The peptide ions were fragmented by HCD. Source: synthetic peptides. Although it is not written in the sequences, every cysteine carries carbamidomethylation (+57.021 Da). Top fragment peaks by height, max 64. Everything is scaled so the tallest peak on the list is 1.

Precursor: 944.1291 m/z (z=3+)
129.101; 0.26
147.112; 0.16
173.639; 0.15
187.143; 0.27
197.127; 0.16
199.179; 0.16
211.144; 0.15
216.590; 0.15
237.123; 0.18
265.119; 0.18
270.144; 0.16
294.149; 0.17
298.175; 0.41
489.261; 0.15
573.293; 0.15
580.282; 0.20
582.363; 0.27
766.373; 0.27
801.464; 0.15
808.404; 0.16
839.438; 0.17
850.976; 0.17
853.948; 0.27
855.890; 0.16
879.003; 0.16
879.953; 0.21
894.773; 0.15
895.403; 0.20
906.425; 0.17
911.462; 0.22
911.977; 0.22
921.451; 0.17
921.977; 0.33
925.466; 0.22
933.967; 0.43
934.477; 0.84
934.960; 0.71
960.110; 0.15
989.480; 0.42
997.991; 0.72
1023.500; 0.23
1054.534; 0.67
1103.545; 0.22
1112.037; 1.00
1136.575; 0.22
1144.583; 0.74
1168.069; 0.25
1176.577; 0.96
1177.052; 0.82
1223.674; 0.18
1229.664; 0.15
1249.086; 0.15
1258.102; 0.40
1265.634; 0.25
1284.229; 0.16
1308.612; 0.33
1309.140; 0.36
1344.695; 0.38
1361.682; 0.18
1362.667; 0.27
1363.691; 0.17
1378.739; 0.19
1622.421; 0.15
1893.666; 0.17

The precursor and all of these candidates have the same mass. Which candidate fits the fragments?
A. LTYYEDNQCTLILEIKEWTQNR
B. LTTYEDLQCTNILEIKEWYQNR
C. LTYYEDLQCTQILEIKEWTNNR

Best fit: B
How many b and y ions match? 1 for A, 14 for B and 1 for C.

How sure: secure, 99%
What each peak is: {"a2": 187.143, "b2-H2O": 197.127, "int(TY-CO)": 237.123, "int(TY)": 265.119, "b3-H2O": 298.175, "y4": 580.282, "y5": 766.373, "y13++": 853.948, "y6": 895.403, "y14-NH3++": 925.466, "y14++": 933.967, "y14++ iso1": 934.477, "y15-NH3++": 989.480, "y15++": 997.991, "y7": 1023.500, "y16++": 1054.534, "y17-NH3++": 1103.545, "y17++": 1112.037, "y8": 1136.575, "y18-NH3++": 1168.069, "y18++": 1176.577, "y19-H2O++": 1249.086, "y19++": 1258.102, "y9": 1265.634, "y20++": 1308.612, "y10-NH3": 1361.682}